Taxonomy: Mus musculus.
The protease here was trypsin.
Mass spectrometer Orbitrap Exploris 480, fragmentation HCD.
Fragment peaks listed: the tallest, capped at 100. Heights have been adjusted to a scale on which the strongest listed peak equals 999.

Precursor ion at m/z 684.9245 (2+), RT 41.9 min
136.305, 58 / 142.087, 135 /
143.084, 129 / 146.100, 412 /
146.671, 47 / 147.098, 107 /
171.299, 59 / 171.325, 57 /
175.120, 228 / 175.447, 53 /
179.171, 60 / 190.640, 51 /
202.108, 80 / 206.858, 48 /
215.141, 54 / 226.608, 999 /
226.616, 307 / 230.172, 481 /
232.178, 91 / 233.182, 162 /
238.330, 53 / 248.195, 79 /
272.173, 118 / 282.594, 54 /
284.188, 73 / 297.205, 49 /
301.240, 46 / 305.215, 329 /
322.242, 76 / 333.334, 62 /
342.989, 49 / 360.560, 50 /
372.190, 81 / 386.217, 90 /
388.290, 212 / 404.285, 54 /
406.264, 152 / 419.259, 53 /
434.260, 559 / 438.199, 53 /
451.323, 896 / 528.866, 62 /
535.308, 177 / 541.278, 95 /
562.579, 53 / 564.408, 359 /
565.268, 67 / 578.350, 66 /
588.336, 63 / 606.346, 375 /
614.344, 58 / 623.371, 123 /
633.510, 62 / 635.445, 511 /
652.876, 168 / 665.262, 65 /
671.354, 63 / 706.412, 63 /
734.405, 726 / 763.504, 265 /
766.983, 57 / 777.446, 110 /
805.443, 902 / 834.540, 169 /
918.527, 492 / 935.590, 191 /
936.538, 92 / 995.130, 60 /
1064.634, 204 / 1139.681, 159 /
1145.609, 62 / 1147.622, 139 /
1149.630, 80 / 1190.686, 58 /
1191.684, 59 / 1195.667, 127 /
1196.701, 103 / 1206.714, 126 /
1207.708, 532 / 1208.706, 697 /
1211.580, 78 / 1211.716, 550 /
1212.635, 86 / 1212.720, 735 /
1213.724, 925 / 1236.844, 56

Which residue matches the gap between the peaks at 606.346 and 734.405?
A difference of 128.059 is observed; it matches glutamine (Q), residue mass 128.059.

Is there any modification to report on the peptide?
Yes, list a TMTpro tag on the N-terminus and a TMTpro tag on K7.

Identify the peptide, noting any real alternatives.
(tmtpro)-ETAQALK(tmtpro)
Assignment confidence: good
Close rivals: (tmtpro)-ETAQAIK(tmtpro) (speculative)
These differ only by I and L, which have the same mass.

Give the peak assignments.
805.443 b5 | 451.323 y1 | 734.405 b4 | 434.260 b1 | 635.445 y3 | 918.527 b6 | 606.346 b3 | 564.408 y2 | 305.215 intact tag | 763.504 y4 | 935.590 y6 | 535.308 b2 | 834.540 y5 | 406.264 a1 | 777.446 a5 | 372.190 internal TAQA | 578.350 a3 | 588.336 b3-H2O | 706.412 a4

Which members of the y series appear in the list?
y1, y2, y3, y4, y5 and y6.

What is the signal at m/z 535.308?
The identity of the m/z 535.308 peak is b2: the first 2 residues (ET), charge 1+.